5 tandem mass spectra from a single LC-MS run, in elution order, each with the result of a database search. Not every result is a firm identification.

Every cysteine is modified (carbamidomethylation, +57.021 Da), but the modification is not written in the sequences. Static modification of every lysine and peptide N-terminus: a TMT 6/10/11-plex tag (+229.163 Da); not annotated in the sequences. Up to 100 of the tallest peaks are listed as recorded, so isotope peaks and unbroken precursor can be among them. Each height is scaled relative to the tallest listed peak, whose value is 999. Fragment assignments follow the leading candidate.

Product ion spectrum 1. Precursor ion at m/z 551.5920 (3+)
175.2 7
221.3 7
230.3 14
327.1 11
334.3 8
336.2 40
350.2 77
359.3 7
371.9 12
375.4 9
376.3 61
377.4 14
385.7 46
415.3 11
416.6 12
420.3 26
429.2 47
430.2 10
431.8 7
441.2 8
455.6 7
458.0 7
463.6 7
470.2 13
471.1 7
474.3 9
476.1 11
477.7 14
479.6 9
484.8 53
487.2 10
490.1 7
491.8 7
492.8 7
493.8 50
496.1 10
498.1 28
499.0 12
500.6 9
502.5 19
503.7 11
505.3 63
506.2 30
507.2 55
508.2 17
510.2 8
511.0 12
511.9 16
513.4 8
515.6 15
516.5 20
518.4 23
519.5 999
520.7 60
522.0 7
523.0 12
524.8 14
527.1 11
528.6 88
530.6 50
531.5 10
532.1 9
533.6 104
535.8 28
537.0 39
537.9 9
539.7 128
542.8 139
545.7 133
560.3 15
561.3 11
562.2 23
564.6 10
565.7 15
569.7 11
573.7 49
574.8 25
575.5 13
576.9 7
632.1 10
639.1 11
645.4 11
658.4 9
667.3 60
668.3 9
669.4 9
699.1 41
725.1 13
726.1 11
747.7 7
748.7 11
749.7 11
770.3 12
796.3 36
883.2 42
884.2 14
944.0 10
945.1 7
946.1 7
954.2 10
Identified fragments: y(1)+ (376.3) | y(2)+ (507.2) | y(3)+ (667.3) | y(4)+ (796.3) | y(5)+ (883.2) | b(2)+ (505.3) | b(3)+ (562.2) | b(4)+ (699.1) | b(4)++ (350.2) | b(5)++ (385.7) | b(6)++ (429.2) | b(7)++ (493.8) | b(8)++ (573.7) | b(7)-H2O++ (484.8) | p-H2O+++ (545.7) | y(1)+ M+1 (377.4) | y(2)+ M+1 (508.2) | y(3)+ M+1 (668.3) | y(5)+ M+1 (884.2)
Top candidate: CN[Deamidated]GHASECMK
Conf.: 99%
Mass error: +1.2 ppm
Order taken from the database: C1-N2

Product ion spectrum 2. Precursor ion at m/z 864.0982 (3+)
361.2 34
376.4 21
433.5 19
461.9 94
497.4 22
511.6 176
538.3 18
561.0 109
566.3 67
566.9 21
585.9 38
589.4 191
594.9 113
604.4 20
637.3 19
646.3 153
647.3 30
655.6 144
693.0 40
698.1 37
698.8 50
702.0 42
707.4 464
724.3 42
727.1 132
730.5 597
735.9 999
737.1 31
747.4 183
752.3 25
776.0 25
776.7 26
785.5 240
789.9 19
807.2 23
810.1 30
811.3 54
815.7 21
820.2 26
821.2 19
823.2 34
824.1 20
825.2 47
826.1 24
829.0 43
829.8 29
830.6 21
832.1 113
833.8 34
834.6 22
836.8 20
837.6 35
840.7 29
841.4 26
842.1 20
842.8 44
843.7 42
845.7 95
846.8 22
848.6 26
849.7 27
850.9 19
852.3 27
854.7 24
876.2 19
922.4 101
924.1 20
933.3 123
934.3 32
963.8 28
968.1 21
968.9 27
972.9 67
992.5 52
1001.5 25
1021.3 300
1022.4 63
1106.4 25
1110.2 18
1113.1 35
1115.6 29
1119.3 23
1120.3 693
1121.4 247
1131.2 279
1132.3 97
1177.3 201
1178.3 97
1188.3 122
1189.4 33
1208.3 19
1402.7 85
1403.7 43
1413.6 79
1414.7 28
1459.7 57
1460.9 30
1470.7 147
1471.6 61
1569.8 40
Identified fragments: y(3)+ (361.2) | y(6)+ (646.3) | y(7)+ (747.4) | y(9)+ (933.3) | y(12)+ (1188.3) | y(12)++ (594.9) | y(14)+ (1413.6) | y(14)++ (707.4) | y(15)+ (1470.7) | y(15)++ (735.9) | y(16)+ (1569.8) | y(16)++ (785.5) | b(6)+ (752.3) | b(8)++ (461.9) | b(9)+ (1021.3) | b(10)+ (1120.3) | b(10)++ (561.0) | b(13)+ (1402.7) | b(13)++ (702.0) | b(14)+ (1459.7) | b(14)++ (730.5) | b(19)++ (972.9) | b(20)++ (1001.5) | b(22)++ (1115.6) | y(5)+ or b(11)++ (589.4) | y(15)-H2O++ or y(15)-NH3++ (727.1) | b(8)+ or b(18)++ (922.4) | y(6)+ M+1 (647.3) | y(9)+ M+1 (934.3) | b(9)+ M+1 (1022.4) | b(10)+ M+1 (1121.4) | y(12)+ M+1 (1189.4) | b(13)+ M+1 (1403.7) | y(14)+ M+1 (1414.7) | b(14)+ M+1 (1460.9) | y(15)+ M+1 (1471.6)
Top candidate: TGPP[Oxidation]GPP[Oxidation]GVVGPQGPTGETGPMGER
Conf.: 70%

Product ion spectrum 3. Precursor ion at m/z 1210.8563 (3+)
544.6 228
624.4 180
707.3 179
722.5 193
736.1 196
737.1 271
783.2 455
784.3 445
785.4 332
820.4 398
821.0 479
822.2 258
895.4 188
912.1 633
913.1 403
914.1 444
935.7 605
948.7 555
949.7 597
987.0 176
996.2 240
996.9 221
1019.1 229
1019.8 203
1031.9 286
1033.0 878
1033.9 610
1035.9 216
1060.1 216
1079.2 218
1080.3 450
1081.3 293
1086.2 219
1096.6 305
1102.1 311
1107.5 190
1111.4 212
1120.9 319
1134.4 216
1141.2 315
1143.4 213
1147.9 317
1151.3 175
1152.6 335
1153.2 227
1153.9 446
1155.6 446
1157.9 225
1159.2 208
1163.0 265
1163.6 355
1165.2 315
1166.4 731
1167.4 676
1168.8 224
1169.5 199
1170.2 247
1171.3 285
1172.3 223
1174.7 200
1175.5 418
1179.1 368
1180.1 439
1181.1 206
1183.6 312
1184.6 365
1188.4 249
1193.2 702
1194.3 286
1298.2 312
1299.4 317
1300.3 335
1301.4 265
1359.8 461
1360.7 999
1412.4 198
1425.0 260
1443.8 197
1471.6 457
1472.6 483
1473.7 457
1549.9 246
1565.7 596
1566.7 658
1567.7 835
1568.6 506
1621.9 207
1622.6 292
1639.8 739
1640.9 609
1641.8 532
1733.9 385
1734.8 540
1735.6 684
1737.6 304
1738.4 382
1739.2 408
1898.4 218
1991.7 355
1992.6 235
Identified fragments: y(6)+ (783.2) | y(14)+ (1565.7) | y(18)++ (996.2) | y(19)++ (1031.9) | y(20)++ (1080.3) | b(8)+ (1143.4) | b(11)+ (1471.6) | b(13)+ (1639.8) | b(13)++ (820.4) | b(15)++ (948.7) | b(17)++ (1033.0) | b(20)++ (1166.4) | b(24)++ (1359.8) | y(7)-NH3+ (895.4) | y(18)-H2O++ (987.0) | b(13)-NH3+ (1622.6) | b(11)+ M+1 (1472.6) | y(14)+ M+1 (1566.7) | b(13)+ M+1 (1640.9)
Top candidate: CGPCRPEGCPAPAPCPAPGISALDECGCCAR via the M+1 peak
Conf.: 90%
Order taken from the database: C1-G8, C9-A11, P14-C15, P16-A17, P18-I20, S21-D24, C26-R31

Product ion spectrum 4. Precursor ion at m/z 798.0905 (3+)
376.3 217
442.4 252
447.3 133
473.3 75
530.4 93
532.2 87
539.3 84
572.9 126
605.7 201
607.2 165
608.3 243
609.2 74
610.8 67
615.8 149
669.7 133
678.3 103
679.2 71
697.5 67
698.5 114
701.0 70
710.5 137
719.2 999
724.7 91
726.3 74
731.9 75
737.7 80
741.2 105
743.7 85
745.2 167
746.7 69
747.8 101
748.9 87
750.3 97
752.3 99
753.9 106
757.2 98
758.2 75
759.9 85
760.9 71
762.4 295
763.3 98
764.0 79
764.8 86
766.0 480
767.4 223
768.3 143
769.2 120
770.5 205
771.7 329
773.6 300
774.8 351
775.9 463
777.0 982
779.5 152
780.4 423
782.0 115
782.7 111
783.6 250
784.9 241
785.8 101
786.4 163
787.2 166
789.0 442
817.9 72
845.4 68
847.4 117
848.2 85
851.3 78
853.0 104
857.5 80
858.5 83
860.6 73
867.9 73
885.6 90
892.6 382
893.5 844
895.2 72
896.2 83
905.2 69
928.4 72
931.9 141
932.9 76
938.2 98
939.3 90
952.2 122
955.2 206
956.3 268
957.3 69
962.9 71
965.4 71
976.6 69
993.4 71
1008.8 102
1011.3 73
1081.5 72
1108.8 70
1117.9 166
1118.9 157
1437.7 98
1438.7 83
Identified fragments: y(1)+ (376.3) | y(2)+ (447.3) | y(3)+ (607.2) | y(4)+ (678.3) | y(11)++ (771.7) | b(2)+ (442.4) | b(3)+ (539.3) | b(5)+ (750.3) | b(8)+ (1081.5) | b(11)+ (1437.7) | b(11)++ (719.2) | b(14)++ (893.5) | b(11)-H2O++ (710.5) | b(11)+ M+1 (1438.7)
Top candidate: VLPPNTTQ[Deamidated]EQVYNACAK
Conf.: 60%
Other contenders: VLPPN[Deamidated]TTQEQVYNACAK (confidence 10%); VLPPNTTQEQ[Deamidated]VYNACAK (confidence 10%); VLPPNTTQEQVYN[Deamidated]ACAK (confidence 10%)
Too few site-determining ions to place the modification firmly.

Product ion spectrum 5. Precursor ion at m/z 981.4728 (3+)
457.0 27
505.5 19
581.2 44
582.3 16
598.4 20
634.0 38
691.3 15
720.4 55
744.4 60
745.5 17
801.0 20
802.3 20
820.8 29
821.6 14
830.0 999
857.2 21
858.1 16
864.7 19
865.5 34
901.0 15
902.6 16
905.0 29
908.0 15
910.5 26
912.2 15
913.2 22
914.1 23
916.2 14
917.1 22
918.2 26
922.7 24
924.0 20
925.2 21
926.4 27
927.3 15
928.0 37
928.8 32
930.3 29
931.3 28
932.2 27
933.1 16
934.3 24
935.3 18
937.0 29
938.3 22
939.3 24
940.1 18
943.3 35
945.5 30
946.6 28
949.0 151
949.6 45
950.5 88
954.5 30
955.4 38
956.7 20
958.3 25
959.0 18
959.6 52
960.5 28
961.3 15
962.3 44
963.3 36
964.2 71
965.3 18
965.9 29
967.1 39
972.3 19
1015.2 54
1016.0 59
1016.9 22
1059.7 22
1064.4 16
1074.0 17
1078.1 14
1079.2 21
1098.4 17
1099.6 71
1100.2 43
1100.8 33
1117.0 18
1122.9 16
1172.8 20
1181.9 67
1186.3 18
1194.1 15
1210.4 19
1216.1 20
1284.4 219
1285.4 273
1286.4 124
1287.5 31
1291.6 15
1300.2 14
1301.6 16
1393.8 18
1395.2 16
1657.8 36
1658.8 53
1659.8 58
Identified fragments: y(5)+ (581.2) | y(6)+ (744.4) | y(9)+ (1099.6) | y(14)+ (1658.8) | y(14)++ (830.0) | y(15)++ (865.5) | y(19)++ (1079.2) | b(18)++ (1100.2) | b(10)+ or y(11)-NH3+ (1284.4) | y(5)+ M+1 (582.3) | y(6)+ M+1 (745.5) | y(14)+ M+1 (1659.8)
Top candidate: IQEADNDPTAPPYDSIQ[Deamidated]IYGYEGR
Conf.: 55%

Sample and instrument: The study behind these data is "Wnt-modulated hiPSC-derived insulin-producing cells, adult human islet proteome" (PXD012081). Derived from Homo sapiens. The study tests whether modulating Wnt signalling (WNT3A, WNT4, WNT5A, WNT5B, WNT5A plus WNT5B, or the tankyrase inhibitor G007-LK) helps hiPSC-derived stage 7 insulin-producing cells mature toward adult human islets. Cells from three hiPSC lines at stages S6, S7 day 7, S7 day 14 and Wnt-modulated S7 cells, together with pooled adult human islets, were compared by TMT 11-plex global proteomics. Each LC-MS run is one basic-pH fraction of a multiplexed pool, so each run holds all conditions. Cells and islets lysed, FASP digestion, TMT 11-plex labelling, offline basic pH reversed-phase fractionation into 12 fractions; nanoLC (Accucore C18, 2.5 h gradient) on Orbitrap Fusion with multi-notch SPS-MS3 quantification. Conditions of this sample: run type: fraction series; material: hiPSC-derived pancreatic endocrine cells and adult pancreatic islets (mixed in TMT pool); extract: basic pH reversed-phase peptide fraction. Protein cleavage by trypsin. The measurements used Orbitrap Fusion as the mass spectrometer and CID for fragmentation. Fragment tolerance: 0.5 m/z.